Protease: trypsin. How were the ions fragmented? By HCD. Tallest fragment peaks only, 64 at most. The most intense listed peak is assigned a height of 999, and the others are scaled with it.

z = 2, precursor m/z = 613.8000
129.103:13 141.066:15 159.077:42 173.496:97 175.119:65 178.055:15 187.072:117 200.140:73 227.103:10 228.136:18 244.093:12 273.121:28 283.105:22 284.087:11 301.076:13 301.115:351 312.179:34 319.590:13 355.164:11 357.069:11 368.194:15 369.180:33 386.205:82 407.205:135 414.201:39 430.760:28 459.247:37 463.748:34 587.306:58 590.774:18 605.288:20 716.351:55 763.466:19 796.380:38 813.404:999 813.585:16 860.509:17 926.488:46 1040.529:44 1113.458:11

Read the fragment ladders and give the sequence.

The uncharged mass of the precursor at m/z 613.8000 (2+) is 1225.585 Da.

The y ladder begins at 19.018 (water plus a proton) and is read from the C-terminus:
y1 175.119: +156.101 = R
y2 312.179: +137.060 = H
y3 459.247: +147.068 = F
y4 587.306: +128.059 = Q
y5 716.351: +129.045 = E
y6 813.404: +97.053 = P
y7 926.488: +113.084 = L/I
y8 1040.529: +114.041 = N
Last y ion to whole peptide (MH+): 186.06 = a gap consistent with W, or A + D, or E + G

The b series goes from the N-terminus, and its starting value is a proton (1.007):
b(n) 187.072: +186.065 = a gap consistent with W, or A + D, or E + G
b(n) 301.115: +114.043 = N
b(n) 414.201: +113.086 = L/I

So far the sequence reads [gap 186.065]NLPEQFHR, with masses in place of the unread parts. Any L could be I.

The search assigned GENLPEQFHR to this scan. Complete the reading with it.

- GE: calculated 186.064, observed 186.065
Total: 1225.584 Da calculated, 1225.585 Da from the precursor.

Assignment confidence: 99%
Peak labels:
m/z 175.119: y1
m/z 312.179: y2
m/z 459.247: y3
m/z 587.306: y4
m/z 716.351: y5
m/z 813.404: y6
m/z 407.205: y6^2+
m/z 926.488: y7
m/z 463.748: y7^2+
m/z 1040.529: y8
m/z 187.072: b2
m/z 301.115: b3
m/z 414.201: b4
m/z 796.380: y6-NH3
m/z 283.105: b3-H2O
m/z 284.087: b3-NH3
m/z 159.077: a2
m/z 273.121: a3
m/z 386.205: a4
m/z 605.288: precursor-NH3^2+
m/z 200.140: int NL-CO
m/z 227.103: int PE
m/z 228.136: int NL
m/z 244.093: int EN
m/z 355.164: int PEQ